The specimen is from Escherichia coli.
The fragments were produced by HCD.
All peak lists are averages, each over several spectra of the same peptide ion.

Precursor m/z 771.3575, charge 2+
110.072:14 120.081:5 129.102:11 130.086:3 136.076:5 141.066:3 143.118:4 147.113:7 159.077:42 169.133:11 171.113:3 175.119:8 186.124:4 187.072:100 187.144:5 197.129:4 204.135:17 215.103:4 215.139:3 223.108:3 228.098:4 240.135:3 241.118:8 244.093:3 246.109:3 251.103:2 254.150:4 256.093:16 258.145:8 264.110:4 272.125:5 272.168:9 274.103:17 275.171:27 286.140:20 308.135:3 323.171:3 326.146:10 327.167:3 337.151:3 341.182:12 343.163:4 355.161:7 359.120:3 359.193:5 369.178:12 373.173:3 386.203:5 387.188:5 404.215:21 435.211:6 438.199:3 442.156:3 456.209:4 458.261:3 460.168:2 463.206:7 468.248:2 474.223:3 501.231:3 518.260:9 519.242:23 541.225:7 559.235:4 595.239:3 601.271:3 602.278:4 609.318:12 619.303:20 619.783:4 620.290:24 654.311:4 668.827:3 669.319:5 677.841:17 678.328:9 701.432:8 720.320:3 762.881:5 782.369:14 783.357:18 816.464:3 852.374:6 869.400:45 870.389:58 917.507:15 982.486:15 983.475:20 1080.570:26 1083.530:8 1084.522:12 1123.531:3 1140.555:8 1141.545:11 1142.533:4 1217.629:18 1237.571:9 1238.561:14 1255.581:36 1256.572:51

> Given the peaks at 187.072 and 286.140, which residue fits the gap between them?
The spacing comes out at 99.068. That corresponds to valine (V), residue mass 99.068.

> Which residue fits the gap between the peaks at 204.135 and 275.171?
Observed difference: 71.036. Matching residue: alanine (A). Residue mass: 71.037.

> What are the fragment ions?
y1 +K 147.113, y2 +G 204.135, y3 +A 275.171, y4 +E 404.215, y5 +N 518.260, y11 1142.533, y12 +N 1256.572, y13^2+ +V 678.328, b2 +DA 187.072, b3 +V 286.140, y1-H2O 129.102, y1-NH3 130.086, y2-H2O 186.124, y4-H2O 386.203, y4-NH3 387.188, y5-NH3 501.231, y12-H2O 1238.561, y12-H2O^2+ 619.783, y13-H2O^2+ 669.319, b6-NH3 541.225, b7-NH3 654.311, a2 159.077, a3 258.145, int. GTIS 359.193, Y immonium 136.076

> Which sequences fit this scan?
DAVNGTISYS[+15.9949]NEAGK 99%

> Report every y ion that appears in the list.
y1, y2, y3, y4, y5, y11, y12 and y13.

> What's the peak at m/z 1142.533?
The signal at m/z 1142.533 corresponds to y11, namely the last 11 residues (GTISYSNEAGK), charge 1+.

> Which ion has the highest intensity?
Assignment for m/z 187.072: b2, i.e. the first 2 residues (DA), charge 1+.

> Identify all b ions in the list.
b2 and b3.